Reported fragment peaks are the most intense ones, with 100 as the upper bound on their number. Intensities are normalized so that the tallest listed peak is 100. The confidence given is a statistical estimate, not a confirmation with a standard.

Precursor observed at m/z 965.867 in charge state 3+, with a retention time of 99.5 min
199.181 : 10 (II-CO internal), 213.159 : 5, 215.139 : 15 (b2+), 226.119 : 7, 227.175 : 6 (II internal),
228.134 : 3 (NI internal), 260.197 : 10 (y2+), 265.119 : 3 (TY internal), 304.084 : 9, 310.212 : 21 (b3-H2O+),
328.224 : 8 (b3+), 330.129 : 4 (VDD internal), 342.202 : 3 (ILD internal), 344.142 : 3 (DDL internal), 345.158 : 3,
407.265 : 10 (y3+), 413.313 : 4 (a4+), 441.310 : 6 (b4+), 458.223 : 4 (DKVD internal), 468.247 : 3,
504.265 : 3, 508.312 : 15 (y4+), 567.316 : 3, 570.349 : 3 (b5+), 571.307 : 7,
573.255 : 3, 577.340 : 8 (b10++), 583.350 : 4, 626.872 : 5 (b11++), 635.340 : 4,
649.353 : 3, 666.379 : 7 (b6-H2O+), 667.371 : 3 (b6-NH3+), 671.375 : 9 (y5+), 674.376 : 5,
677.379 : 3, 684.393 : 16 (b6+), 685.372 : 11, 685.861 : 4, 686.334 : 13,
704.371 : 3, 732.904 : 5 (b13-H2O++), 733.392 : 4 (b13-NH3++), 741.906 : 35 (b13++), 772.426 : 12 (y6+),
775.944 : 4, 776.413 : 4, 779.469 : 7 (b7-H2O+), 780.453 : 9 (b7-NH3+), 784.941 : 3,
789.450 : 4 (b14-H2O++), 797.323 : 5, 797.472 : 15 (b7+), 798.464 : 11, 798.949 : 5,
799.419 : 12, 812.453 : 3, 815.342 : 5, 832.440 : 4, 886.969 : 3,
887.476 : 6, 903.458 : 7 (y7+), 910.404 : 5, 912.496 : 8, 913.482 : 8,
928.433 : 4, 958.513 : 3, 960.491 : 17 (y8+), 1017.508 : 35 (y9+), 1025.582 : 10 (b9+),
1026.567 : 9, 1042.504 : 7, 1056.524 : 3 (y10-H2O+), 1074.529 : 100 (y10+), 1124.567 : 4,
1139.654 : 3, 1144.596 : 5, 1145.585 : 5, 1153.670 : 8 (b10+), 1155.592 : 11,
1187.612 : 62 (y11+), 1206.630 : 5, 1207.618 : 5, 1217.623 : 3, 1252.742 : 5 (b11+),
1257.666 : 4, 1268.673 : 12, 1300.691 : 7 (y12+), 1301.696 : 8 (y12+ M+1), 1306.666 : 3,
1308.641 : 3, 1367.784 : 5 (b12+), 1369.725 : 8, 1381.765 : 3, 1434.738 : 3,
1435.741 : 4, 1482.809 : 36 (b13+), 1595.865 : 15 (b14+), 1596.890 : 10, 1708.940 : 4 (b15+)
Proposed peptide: ITIIENILDKVDDLIIGGGMTYTFIK
ID confidence: confident
Also possible: none found
PTMs: none; Elemental formula: C133H219N29O40S; Calculated monoisotopic mass: 2894.5715 Da; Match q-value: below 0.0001; Precursor neutral mass: 2894.579 Da; Residues whose order the peaks leave open: I1-T2, L8-D9, I25-K26

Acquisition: The biological material was derived from Maribacter sp. MAR_2009_72. Recorded for this sample: strain: MAR_2009_72 (DSM 29384); material: cells; medium: HaHa_100V with 0.3 g/L casamino acids; treatment: galactose; dose: 2 g/L; time: harvest at OD600 0.25. For digestion, trypsin was used. Instrument: Q Exactive HF (fragmentation by HCD).